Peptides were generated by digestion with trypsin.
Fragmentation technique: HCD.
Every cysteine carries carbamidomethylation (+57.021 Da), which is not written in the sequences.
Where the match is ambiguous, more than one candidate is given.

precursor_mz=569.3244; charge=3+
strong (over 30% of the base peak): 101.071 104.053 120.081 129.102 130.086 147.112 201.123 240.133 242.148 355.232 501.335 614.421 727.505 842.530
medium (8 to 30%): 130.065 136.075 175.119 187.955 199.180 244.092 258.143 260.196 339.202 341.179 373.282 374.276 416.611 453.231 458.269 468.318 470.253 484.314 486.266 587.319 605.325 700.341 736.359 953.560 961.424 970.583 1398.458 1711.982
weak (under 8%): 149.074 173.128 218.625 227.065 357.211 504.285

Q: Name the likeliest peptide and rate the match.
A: EKVFTMQDLLQLIK [near certain]

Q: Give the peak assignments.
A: 147.112 y1; 260.196 y2; 373.282 y3; 501.335 y4; 614.421 y5; 727.505 y6; 842.530 y7; 970.583 y8; 258.143 b2; 357.211 b3; 504.285 b4; 605.325 b5; 736.359 b6; 129.102 y1-H2O; 130.086 y1-NH3; 484.314 y4-NH3; 953.560 y8-NH3; 240.133 b2-H2O; 339.202 b3-H2O; 486.266 b4-H2O; 587.319 b5-H2O; 242.148 LQ internal; 244.092 QD internal; 355.232 LLQ internal; 468.318 LLQL internal; 101.071 Q immonium; 104.053 M immonium; 120.081 F immonium

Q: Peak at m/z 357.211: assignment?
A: The ion b3 accounts for m/z 357.211: the first 3 residues (EKV), charge 1+.

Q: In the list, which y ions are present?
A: y1, y2, y3, y4, y5, y6, y7 and y8.

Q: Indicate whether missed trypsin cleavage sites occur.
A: After K2; 1 in total.

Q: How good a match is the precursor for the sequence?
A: Theoretical m/z 569.3234; mass error +1.7 ppm.